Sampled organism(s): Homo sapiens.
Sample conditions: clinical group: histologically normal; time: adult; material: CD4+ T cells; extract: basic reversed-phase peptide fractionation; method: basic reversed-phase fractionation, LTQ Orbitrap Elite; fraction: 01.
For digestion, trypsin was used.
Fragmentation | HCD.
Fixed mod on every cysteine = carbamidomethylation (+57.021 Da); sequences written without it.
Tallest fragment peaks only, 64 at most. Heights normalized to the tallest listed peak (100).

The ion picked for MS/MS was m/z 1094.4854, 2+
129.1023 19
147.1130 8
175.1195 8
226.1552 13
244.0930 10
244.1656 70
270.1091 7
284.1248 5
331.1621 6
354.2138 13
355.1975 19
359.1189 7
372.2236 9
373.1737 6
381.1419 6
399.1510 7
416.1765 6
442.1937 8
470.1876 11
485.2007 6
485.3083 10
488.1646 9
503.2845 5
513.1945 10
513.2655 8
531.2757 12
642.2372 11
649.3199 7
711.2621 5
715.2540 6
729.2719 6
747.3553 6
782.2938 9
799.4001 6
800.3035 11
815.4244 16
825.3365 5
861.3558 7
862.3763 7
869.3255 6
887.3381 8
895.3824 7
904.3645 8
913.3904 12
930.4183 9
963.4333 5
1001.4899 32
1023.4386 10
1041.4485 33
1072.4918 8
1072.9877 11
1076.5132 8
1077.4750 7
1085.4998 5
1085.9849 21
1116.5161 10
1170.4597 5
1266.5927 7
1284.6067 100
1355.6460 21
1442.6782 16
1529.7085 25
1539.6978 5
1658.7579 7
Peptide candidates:
* [+43.0058]-KDENESSAPADGEGGSELQPK - firm, 99%
Modifications: carbamylation on the N-terminus; Chemical formula: C87H138N26O40; Calculated monoisotopic mass: 2186.9564 Da; Error: -0.1 ppm; Observed mass: 2186.956 Da; Residues whose order the peaks leave open: K1-E3, P9-A10, G12-E13, G14-E17
Ions assigned: y1-H2O 129.1023, y1 147.1130, y2-H2O 226.1552, int. EN 244.0930, y2 244.1656, b2-NH3 270.1091, int. PAD 284.1248, y3-H2O 354.2138, y3-NH3 355.1975, int. DEN 359.1189, y3 372.2236, b3-NH3 399.1510, b3 416.1765, int. PADGE 470.1876, y4 485.3083, int. DENE 488.1646, b4-NH3 513.1945, b5-NH3 642.2372, b6-NH3 729.2719, y8 815.4244, b8-NH3 887.3381, b8 904.3645, y10 1001.4899, y11 1116.5161, b11-NH3 1170.4597, y13-H2O 1266.5927, y13 1284.6067, y14 1355.6460, y15 1442.6782, y16 1529.7085, y17 1658.7579